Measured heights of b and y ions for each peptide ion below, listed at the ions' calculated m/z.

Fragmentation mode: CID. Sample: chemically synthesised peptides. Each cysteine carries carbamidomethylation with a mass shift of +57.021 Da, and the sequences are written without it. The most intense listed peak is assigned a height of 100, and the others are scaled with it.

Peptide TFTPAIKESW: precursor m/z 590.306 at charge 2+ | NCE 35
975.515/16[b9] 931.488/36[y8] 888.483/4[b8] 830.441/100[y7]
759.440/2[b7] 733.388/4[y6] 662.351/4[y5] 631.345/9[b6]
549.267/17[y4] 539.782/2[y9++] 518.261/3[b5] 488.261/7[b9++]
466.248/48[y8++] 421.172/1[y3] 415.724/11[y7++] 367.198/1[y6++]
350.171/33[b3] 331.679/1[y5++] 292.129/3[y2] 249.123/24[b2]
205.097/7[y1]

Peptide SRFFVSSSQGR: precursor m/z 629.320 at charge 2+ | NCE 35
1083.522/21[b10] 1026.500/20[b9] 1014.500/100[y9] 898.442/15[b8]
867.432/66[y8] 811.410/16[b7] 724.378/19[b6] 720.363/69[y7]
637.346/30[b5] 621.295/97[y6] 585.804/14[y10++] 542.265/3[b10++]
538.277/20[b4] 534.263/32[y5] 513.754/1[b9++] 447.231/16[y4]
434.220/1[y8++] 406.208/1[b7++] 391.209/7[b3] 360.199/7[y3]
311.151/2[y6++] 267.635/11[y5++] 244.140/21[b2] 232.140/4[y2]

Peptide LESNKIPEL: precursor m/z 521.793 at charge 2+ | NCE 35
929.494/2[y8] 911.483/11[b8] 800.451/58[y7] 782.441/6[b7]
713.419/4[y6] 685.388/98[b6] 599.376/3[y5] 572.304/16[b5]
471.281/6[y4] 465.251/3[y8++] 456.245/26[b8++] 444.209/2[b4]
400.729/1[y7++] 391.724/3[b7++] 358.197/100[y3] 330.166/3[b3]
261.145/2[y2] 243.134/28[b2]

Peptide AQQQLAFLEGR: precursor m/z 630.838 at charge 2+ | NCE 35
1086.558/3[b10] 1061.574/35[y9] 1029.536/16[b9] 933.515/21[y8]
900.494/19[b8] 805.457/21[y7] 787.410/15[b7] 692.373/52[y6]
640.341/10[b6] 621.336/100[y5] 595.320/8[y10++] 569.304/26[b5]
531.291/25[y9++] 474.267/28[y4] 467.261/1[y8++] 456.220/6[b4]
361.183/20[y3] 328.162/5[b3] 311.171/2[y5++] 232.140/11[y2]
200.103/5[b2]

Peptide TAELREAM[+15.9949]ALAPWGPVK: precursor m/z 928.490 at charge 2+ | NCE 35
1513.747/12[b14] 1456.725/18[b13] 1173.593/100[b11] 1102.556/29[b10]
867.509/6[y8] 777.927/41[y14++] 754.425/35[y7] 683.388/94[y6]
586.335/6[y5] 400.255/18[y4] 343.234/6[y3]

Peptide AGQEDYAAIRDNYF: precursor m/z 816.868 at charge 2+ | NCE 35
1376.612/4[y11] 1304.587/11[b12] 1247.569/8[y10] 1190.544/6[b11]
1132.542/15[y9] 1075.517/16[b10] 969.479/22[y8] 919.416/34[b9]
898.442/29[y7] 827.405/23[y6] 806.332/7[b8] 781.350/2[y13++]
752.839/9[y12++] 735.294/14[b7] 734.329/100[b13++] 714.321/69[y5]
664.257/8[b6] 652.797/13[b12++] 624.288/1[y10++] 595.775/2[b11++]
558.219/3[y4] 538.262/2[b10++] 501.194/6[b5] 386.167/3[b4]
329.150/5[y2]

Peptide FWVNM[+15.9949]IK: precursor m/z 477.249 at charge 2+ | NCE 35
807.386/4[b6] 806.423/6[y6] 620.344/100[y5] 521.275/18[y4]
433.223/5[b3] 407.232/1[y3] 403.715/4[y6++] 334.155/49[b2]
147.113/2[y1]

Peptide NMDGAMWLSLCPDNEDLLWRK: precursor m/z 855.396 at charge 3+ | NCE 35
1279.527/2[b11] 1225.569/2[y20++] 1160.048/100[y19++] 1119.496/4[b10]
1102.535/31[y18++] 1073.574/5[y8] 1006.412/1[b9] 972.985/40[y15++]
959.531/3[y7] 919.380/6[b8] 879.946/34[y14++] 830.488/4[y6]
823.404/46[y13++] 806.296/7[b7] 779.888/14[y12++] 723.346/18[y11++]
715.461/4[y5] 643.330/10[y10++] 620.217/4[b6] 602.377/4[y4]
594.804/2[y9++] 537.291/1[y8++] 489.293/5[y3] 361.118/2[b3]
358.234/1[y5++]

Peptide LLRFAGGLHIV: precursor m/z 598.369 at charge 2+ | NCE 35
965.568/6[b9] 828.509/22[b8] 715.425/1[b7] 539.830/61[b10++]
530.345/2[b4] 485.285/1[y9++] 483.288/100[b9++] 481.313/9[y4]
368.229/3[y3] 269.671/1[y5++]

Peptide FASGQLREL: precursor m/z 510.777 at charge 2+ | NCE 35
889.453/6[b8] 873.479/6[y8] 802.442/100[y7] 760.410/13[b7]
715.410/21[y6] 658.388/12[y5] 604.309/8[b6] 530.330/23[y4]
491.225/11[b5] 445.230/25[b8++] 437.243/7[y8++] 417.246/19[y3]
401.725/19[y7++] 380.709/2[b7++] 363.166/2[b4] 329.698/2[y5++]
306.145/6[b3] 261.145/3[y2] 219.113/26[b2]

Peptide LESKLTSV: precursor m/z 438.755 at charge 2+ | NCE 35
763.420/9[y7] 759.425/7[b7] 672.393/7[b6] 634.377/100[y6]
571.345/2[b5] 547.345/3[y5] 419.250/1[y4] 380.216/3[b7++]
330.166/2[b3] 306.166/1[y3] 243.134/42[b2] 205.118/5[y2]

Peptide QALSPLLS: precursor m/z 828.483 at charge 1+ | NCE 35
723.440/100[b7] 700.424/1[y7] 629.387/9[y6] 610.356/22[b6]
516.303/22[y5] 497.272/1[b5] 429.271/60[y4] 400.219/9[b4]
313.187/2[b3]

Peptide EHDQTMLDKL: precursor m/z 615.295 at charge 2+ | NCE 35
1098.488/4[b9] 970.393/42[b8] 963.482/69[y8] 855.367/38[b7]
848.455/18[y7] 742.282/16[b6] 720.396/31[y6] 619.348/5[y5]
550.774/55[y9++] 549.748/100[b9++] 510.194/9[b4] 488.308/35[y4]
482.244/2[y8++] 428.187/2[b7++] 382.136/9[b3] 375.224/36[y3]
267.109/15[b2] 260.197/38[y2]

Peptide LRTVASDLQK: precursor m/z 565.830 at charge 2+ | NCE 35
984.547/41[b9] 861.468/9[y8] 856.489/35[b8] 760.420/3[y7]
743.405/100[b7] 661.352/5[y6] 628.378/5[b6] 590.314/4[y5]
541.346/10[b5] 509.288/1[y9++] 503.282/3[y4] 492.777/1[b9++]
470.309/5[b4] 428.748/3[b8++] 388.255/37[y3] 372.206/4[b7++]
371.240/3[b3] 275.171/4[y2] 270.192/4[b2]